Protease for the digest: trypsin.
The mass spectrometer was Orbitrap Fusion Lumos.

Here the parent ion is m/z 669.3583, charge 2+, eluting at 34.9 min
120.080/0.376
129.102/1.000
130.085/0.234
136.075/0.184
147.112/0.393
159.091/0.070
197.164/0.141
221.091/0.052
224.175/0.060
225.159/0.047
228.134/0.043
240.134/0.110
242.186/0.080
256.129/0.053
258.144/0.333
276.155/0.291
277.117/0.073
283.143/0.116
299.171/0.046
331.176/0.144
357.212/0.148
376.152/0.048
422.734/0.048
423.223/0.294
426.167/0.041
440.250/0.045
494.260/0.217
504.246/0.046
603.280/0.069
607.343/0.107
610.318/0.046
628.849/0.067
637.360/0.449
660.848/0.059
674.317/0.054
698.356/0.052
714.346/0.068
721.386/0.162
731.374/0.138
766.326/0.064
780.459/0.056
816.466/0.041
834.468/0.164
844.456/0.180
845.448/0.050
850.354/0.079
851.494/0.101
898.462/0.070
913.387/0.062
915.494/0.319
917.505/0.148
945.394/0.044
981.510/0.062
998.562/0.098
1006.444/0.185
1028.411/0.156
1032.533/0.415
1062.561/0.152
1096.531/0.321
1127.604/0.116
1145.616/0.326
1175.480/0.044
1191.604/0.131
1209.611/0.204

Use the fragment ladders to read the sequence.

Precursor m/z 669.3583, charge 2+, neutral mass 1336.702 Da.

The y ladder begins at 19.018 (water plus a proton) and is read from the C-terminus:
y1 147.112: +128.094 = K
y2 276.155: +129.043 = E
y3 423.223: +147.068 = F
y4 494.260: +71.037 = A
y5 607.343: +113.083 = L/I
y6 721.386: +114.043 = N
y7 834.468: +113.082 = L/I
y8 981.510: +147.042 = M(+15.99)
y9 1096.531: +115.021 = D
y10 1209.611: +113.080 = L/I
Last y ion to MH+: 128.10 = K

Here is the b series, read from the N-terminus and starting from a proton (1.007):
b2 242.186: +241.179 = possibly K + L/I
b3 357.212: +115.026 = D
b4 504.246: +147.034 = M(+15.99)
b6 731.374: +227.128 = possibly A + R, or L/I + N, or Q + V
b7 844.456: +113.082 = L/I
b8 915.494: +71.038 = A
b9 1062.561: +147.067 = F
b10 1191.604: +129.043 = E
Step from the last b ion to MH+ less water: 128.09 = K

Record: peptide KLDM(ox)LNLAFEK, matched; mass 1336.706 Da, calculated. Telling L from I takes more than these masses.

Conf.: 99%
Fragment ions:
* 129.102 = y1-H2O
* 637.360 = p-CH4SO²⁺
* 1032.533 = y9-CH4SO
* 147.112 = y1
* 120.080 = F immonium
* 258.144 = y2-H2O
* 1145.616 = y10-CH4SO
* 1096.531 = y9
* 915.494 = b8
* 423.223 = y3
* 276.155 = y2
* 130.085 = y1-NH3
* 494.260 = y4
* 1209.611 = y10
* 844.456 = b7
* 834.468 = y7
* 721.386 = y6
* 1062.561 = b9
* 357.212 = b3
* 917.505 = y8-CH4SO
* 731.374 = b6
* 1191.604 = b10
* 1127.604 = b10-CH4SO
* 607.343 = y5
* 851.494 = b8-CH4SO
* 998.562 = b9-CH4SO
* 242.186 = b2
* 277.117 = FE internal
* 898.462 = b8-NH3
* 714.346 = b6-NH3
* 981.510 = y8
* 224.175 = b2-H2O
* 660.848 = p-NH3²⁺
* 780.459 = b7-CH4SO
* 376.152 = LDM(ox) internal
* 422.734 = b7²⁺
* 225.159 = b2-NH3
* 504.246 = b4
* 299.171 = NLA internal
* 440.250 = b4-CH4SO
* 228.134 = LN internal
* 816.466 = y7-H2O
Apparently also in the isolation window: YFDFGDSESGSK, 2+, precursor 669.78. Ions: b3 426.167, y9 913.387, y10 1028.411, y11 1175.480